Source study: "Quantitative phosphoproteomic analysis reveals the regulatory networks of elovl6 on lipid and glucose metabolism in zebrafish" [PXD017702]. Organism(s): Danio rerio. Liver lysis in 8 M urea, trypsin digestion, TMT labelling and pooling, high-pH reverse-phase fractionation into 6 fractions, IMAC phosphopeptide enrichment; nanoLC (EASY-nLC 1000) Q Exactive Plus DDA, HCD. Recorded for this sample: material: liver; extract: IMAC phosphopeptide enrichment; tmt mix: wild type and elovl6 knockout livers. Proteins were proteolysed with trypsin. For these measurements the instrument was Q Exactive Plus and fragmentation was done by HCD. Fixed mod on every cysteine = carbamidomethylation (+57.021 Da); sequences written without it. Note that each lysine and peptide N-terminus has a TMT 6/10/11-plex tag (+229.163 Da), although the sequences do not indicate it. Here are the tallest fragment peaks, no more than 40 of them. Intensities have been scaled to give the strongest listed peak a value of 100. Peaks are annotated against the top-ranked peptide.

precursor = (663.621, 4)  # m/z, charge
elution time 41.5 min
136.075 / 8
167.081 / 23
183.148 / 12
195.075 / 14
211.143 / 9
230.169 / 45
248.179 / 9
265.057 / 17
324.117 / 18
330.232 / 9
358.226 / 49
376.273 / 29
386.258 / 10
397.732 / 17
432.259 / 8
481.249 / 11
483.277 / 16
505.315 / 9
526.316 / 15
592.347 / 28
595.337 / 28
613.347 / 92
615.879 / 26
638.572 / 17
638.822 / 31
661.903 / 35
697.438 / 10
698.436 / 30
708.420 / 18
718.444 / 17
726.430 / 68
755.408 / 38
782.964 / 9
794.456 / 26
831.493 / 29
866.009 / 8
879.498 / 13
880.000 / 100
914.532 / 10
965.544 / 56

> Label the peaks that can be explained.
376.27 = y1 +K; 505.32 = y2 +E; 592.35 = y3 +S; 755.41 = y4 +Y; 965.54 = y6 +PI; 483.28 = y6(2+); 661.90 = y7(2+) +K; 718.44 = y8(2+) +I; 782.96 = y9(2+) +E; 831.49 = y10(2+) +P; 358.23 = b1 +Q; 526.32 = b3 +PA; 613.35 = b4 +S; 726.43 = b5 +I; 866.01 = y11-H3PO4(2+); 914.53 = y12-H3PO4(2+); 595.34 = b4-H2O; 708.42 = b5-H2O; 330.23 = a1; 698.44 = a5; 183.15 = int IP-CO; 211.14 = int IP; 265.06 = int PS[+79.9663]; 697.44 = int PEIK; 136.08 = Y immonium; 230.17 = whole tag

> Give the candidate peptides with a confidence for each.
1) QPASIPS[+79.9663]PEIKPIYSEK: confident